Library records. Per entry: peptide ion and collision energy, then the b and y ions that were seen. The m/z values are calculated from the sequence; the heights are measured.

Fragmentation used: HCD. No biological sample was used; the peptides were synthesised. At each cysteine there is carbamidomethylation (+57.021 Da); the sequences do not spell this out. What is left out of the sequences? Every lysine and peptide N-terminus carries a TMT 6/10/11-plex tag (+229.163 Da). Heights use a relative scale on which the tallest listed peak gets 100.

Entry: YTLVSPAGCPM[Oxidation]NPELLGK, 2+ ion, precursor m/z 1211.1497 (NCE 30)
376.276[14] <y1+>
393.234[21] <b1+>
433.297[44] <y2+>
494.281[29] <b2+>
546.381[22] <y3+>
607.365[57] <b3+>
622.350[3] <y9++>
659.465[16] <y4+>
706.434[100] <b4+>
788.508[3] <y5+>
793.466[84] <b5+>
814.921[7] <y13++>
858.437[3] <y14++>
885.561[55] <y6+>
961.556[15] <b7+>
999.604[11] <y7+>
1018.577[12] <b8+>
1243.692[28] <y9+>
1422.696[3] <b11+>
1460.744[9] <y11+>
1531.781[3] <y12+>
1536.739[7] <b12+>
1628.834[25] <y13+>
1715.866[18] <y14+>
1814.934[4] <y15+>
1875.918[4] <b15+>

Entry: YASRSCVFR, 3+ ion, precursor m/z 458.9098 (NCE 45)
175.119[100] <y1+>
322.187[21] <y2+>
354.206[9] <b4++>
393.234[39] <b1+>
397.722[4] <b5++>
412.713[2] <y6++>
421.256[14] <y3+>
456.229[3] <y7++>
464.271[23] <b2+>
477.737[7] <b6++>
491.748[3] <y8++>
551.303[11] <b3+>
581.286[15] <y4+>
668.318[19] <y5+>

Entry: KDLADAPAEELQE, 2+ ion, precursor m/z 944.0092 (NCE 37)
148.060[2] <y1+>
276.119[14] <y2+>
389.203[2] <y3+>
536.824[89] <b6++>
585.350[50] <b7++>
587.428[16] <b1+>
620.869[64] <b8++>
685.390[86] <b9++>
702.455[43] <b2+>
749.911[68] <b10++>
806.453[7] <b11++>
815.539[14] <b3+>
886.576[11] <b4+>
1001.603[100] <b5+>
1072.640[39] <b6+>
1169.693[2] <b7+>
1240.730[5] <b8+>
1369.773[5] <b9+>
1498.815[5] <b10+>

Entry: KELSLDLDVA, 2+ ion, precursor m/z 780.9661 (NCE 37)
189.123[3] <y2+>
515.339[8] <b5++>
572.853[100] <b6++>
587.428[4] <b1+>
629.395[9] <b7++>
686.908[97] <b8++>
716.471[4] <b2+>
736.442[2] <b9++>
829.555[2] <b3+>
916.587[3] <b4+>
1144.698[6] <b6+>
1372.809[3] <b8+>

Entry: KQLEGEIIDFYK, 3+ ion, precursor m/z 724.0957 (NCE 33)
294.218[3] <b1++>
358.247[8] <b2++>
376.276[22] <y1+>
414.789[11] <b3++>
479.310[28] <b4++>
507.821[8] <b5++>
539.339[25] <y2+>
572.342[100] <b6++>
587.428[2] <b1+>
628.884[71] <b7++>
685.426[36] <b8++>
686.407[41] <y3+>
742.940[75] <b9++>
801.434[40] <y4+>
816.474[10] <b10++>
898.006[2] <b11++>
914.518[20] <y5+>
957.613[2] <b4+>
1014.635[1] <b5+>
1027.603[5] <y6+>
1143.677[5] <b6+>
1156.645[1] <y7+>
1213.667[4] <y8+>
1256.761[2] <b7+>
1342.709[2] <y9+>
1484.872[1] <b9+>

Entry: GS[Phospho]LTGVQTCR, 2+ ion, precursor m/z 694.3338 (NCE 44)
175.119[100] <y1+>
287.192[63] <b1+>
335.150[25] <y2+>
436.197[17] <y3+>
454.190[8] <b2+>
564.256[13] <y4+>
663.324[10] <y5+>
720.346[22] <y6+>
725.343[7] <b5+>
821.393[12] <y7+>
934.477[12] <y8+>

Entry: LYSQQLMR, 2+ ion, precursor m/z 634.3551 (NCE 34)
175.119[100] <y1+>
306.159[10] <y2+>
343.254[77] <b1+>
419.243[7] <y3+>
506.318[41] <b2+>
547.302[9] <y4+>
593.350[26] <b3+>
675.361[8] <y5+>
721.408[44] <b4+>
762.393[29] <y6+>
849.467[71] <b5+>
925.456[77] <y7+>
962.551[40] <b6+>
1093.591[23] <b7+>